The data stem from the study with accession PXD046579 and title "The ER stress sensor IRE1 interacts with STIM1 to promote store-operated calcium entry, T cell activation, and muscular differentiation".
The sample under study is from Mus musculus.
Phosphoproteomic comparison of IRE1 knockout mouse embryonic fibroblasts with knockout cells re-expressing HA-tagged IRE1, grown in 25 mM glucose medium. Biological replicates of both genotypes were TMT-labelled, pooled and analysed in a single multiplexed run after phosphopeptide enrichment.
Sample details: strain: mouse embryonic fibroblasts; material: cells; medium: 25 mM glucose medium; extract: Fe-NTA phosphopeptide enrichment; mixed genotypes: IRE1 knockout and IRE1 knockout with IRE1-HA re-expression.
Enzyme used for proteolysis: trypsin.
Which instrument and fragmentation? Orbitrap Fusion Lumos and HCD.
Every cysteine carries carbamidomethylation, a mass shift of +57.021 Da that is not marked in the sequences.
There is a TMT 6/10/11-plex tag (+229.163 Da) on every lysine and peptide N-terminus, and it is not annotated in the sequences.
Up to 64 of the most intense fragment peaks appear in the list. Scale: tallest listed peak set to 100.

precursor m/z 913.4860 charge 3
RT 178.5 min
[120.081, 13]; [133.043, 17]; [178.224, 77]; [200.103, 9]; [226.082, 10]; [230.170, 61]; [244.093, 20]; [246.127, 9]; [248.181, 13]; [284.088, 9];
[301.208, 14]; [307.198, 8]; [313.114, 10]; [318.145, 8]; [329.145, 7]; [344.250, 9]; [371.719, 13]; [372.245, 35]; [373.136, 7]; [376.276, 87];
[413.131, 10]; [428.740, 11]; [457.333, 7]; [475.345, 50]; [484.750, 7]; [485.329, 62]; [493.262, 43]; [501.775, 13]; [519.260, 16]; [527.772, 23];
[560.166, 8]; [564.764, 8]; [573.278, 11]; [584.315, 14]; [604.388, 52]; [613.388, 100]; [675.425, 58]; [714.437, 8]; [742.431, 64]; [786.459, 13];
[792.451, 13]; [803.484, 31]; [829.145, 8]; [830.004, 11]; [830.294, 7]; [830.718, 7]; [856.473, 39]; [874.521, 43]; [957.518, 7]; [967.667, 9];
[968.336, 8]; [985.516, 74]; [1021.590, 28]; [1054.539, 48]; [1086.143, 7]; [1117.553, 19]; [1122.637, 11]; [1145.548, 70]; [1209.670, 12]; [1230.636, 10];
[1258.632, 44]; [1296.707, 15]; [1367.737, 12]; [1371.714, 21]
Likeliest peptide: AALQENECLLASSTFAQAEVK
Probability correct: 99%
Other contenders: n/a
Mods: only the fixed ones; Molecular formula: C113[13C]8H198N28[15N]2O39S; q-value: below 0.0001; Order not shown by the fragments: none
Peak identities:
b4	613.388
y1	376.276
b7	985.516
b8	1145.548
b5	742.431
b3	485.329
tag ion	230.170
y4	675.425
y3	604.388
y2	475.345
y17-H2O++	1054.539
b9	1258.632
y6	874.521
b6	856.473
b2	372.245
y5	803.484
y7	1021.590
b10	1371.714
internal EN	244.093
a8	1117.553
immonium C(cam)	133.043
y10	1296.707
b1	301.208
y5-NH3	786.459
immonium F	120.081
y9	1209.670
y11	1367.737
y8	1122.637
a9	1230.636
internal EN-H2O	226.082
internal AQ	200.103
a2	344.250
a5	714.437
a3	457.333
a7	957.518
internal ENE	373.136
internal QAE	329.145